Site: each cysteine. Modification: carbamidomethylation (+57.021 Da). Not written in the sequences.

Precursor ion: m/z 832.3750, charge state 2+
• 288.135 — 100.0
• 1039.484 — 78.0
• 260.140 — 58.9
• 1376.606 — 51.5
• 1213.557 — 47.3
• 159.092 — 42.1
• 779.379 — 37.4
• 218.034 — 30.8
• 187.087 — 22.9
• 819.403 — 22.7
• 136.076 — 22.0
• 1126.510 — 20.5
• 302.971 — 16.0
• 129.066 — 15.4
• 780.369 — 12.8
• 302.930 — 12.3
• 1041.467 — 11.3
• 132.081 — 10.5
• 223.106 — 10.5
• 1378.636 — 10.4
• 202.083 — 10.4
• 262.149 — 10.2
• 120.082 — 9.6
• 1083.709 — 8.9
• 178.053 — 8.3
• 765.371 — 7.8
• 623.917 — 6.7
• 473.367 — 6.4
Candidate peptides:
1. TWYSSPYPQEYSR (very high, 99%)
Modified residues: none
Elemental formula: C77H102N18O24
Error: +2.4 ppm
Matched intensity: 67%
Source protein: Histone acetyltransferase KAT6A (KAT6A, Q92794)
Organism: Homo sapiens
Observed mass: 1662.735 Da
Order not fixed by the main ion series: T1-W2, P6-Y7, P8-Y11, S12-R13
Peak identities:
b2+: 288.135
y8+: 1039.484
a2+: 260.140
y11+: 1376.606
y10+: 1213.557
imm(W): 159.092
y6+: 779.379
imm(Y): 136.076
y9+: 1126.510
y2+: 262.149

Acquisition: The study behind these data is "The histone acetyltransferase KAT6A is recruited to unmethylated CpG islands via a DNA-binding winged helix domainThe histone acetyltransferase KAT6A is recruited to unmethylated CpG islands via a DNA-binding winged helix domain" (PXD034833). Source species: Homo sapiens. Experimental condition: strain: HEK293; material: cells; extract: FLAG immunoprecipitation. Proteolysis was carried out with trypsin. The instrument was Q Exactive HF, and the fragmentation method was HCD.